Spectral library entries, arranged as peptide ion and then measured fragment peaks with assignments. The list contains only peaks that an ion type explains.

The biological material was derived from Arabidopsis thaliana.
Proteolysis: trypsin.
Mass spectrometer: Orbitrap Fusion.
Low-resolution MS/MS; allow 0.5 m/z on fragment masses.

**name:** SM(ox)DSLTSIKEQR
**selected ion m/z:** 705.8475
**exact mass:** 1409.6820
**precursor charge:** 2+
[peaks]
175.06  39 (y1)
235.18  29 (b2)
303.15  39 (y2)
432.37  21 (y3)
522.37  20 (a5 or y9-18^2+)
550.03  27 (b5)
588.78  27 (y10^2+)
656.49  22 (y5-17)
673.59  100 (y5)
696.97  22 (precursor-18^2+)
760.46  52 (y6)
761.35  23 (y6 isotope)
851.35  19 (b8)
861.52  45 (y7)
974.69  28 (y8)
1061.73  34 (y9)
1176.64  35 (y10)
1177.57  21 (y10 isotope)
$$$$
Reliability: secure, 99%

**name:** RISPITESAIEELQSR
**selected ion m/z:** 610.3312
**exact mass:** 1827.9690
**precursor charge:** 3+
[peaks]
129.06  19 (a1)
136.04  34 (b2^2+)
157.15  15 (y1-18)
175.03  19 (y1)
262.17  22 (y2)
270.25  20 (b2)
390.29  34 (y3)
454.33  11 (b4)
503.28  31 (y4)
504.28  13 (y4 isotope)
539.34  41 (a5)
567.35  60 (b5)
568.28  19 (b5 isotope)
632.27  49 (y5)
633.24  13 (y5 isotope)
668.39  15 (b6)
743.37  17 (y6-18)
761.39  100 (y6)
762.47  37 (y6 isotope)
797.54  18 (b7)
866.51  37 (b8-18)
867.58  12 (b8-18 isotope)
874.52  48 (y7)
875.47  27 (y7 isotope)
884.51  15 (b8)
945.49  14 (y8)
955.53  51 (b9)
956.52  33 (b9 isotope)
1032.49  15 (y9)
$$$$
Reliability: secure, 99%

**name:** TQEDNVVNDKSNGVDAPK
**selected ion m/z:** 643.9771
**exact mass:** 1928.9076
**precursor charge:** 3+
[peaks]
129.07  40 (y1-18)
147.19  15 (y1)
212.17  20 (b2-18)
230.07  100 (b2)
244.15  72 (y2)
315.20  51 (y3)
341.16  21 (b3-18)
359.12  32 (b3)
430.23  13 (y4)
458.40  34 (y9^2+)
516.06  21 (y10^2+)
563.40  15 (b10-18^2+)
572.88  43 (y11^2+)
622.47  42 (y12^2+)
672.25  32 (y13^2+)
700.43  16 (y7)
729.17  41 (y14^2+)
786.52  64 (y15^2+)
851.10  90 (y16^2+)
915.53  13 (y9)
1030.51  23 (y10)
1144.59  46 (y11)
1145.52  27 (y11 isotope)
1243.55  37 (y12)
1244.54  13 (y12 isotope)
$$$$
Reliability: secure, 99%

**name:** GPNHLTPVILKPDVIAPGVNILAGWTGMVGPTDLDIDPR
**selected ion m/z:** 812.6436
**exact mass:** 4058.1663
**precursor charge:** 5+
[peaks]
155.03  5 (b2)
159.05  9 (immonium W)
175.14  5 (y1)
254.14  6 (y2-18)
272.18  100 (y2)
519.28  7 (b5)
602.28  6 (b6-18)
615.32  6 (y5)
620.42  14 (b6)
716.31  23 (b21^3+)
728.47  8 (y6)
741.52  7 (b14^2+)
798.20  12 (b15^2+)
816.54  7 (b8)
833.70  49 (b16^2+)
843.40  7 (y7)
910.76  15 (b18^2+)
929.56  8 (b9)
960.34  17 (b19^2+)
1017.25  47 (b20^2+)
1041.50  18 (y9)
1042.59  22 (b10)
1043.53  15 (b10 isotope)
1073.83  10 (b21^2+)
1098.55  29 (y10)
1099.61  18 (y10 isotope)
1170.65  6 (b11)
1194.48  8 (b24^2+)
$$$$
Reliability: secure, 99%

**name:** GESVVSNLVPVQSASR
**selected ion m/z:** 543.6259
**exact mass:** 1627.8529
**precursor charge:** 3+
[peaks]
159.03  13 (a2)
169.09  11 (b2-18)
175.13  7 (y1)
187.06  14 (b2)
256.07  6 (b3-18)
355.18  8 (b4-18)
372.83  23 (y7^2+)
420.19  8 (y4)
548.36  21 (y5)
549.34  5 (y5 isotope)
647.39  6 (y6)
673.40  4 (b7)
744.43  100 (y7)
745.43  42 (y7 isotope)
843.51  5 (y8)
$$$$
Reliability: secure, 99%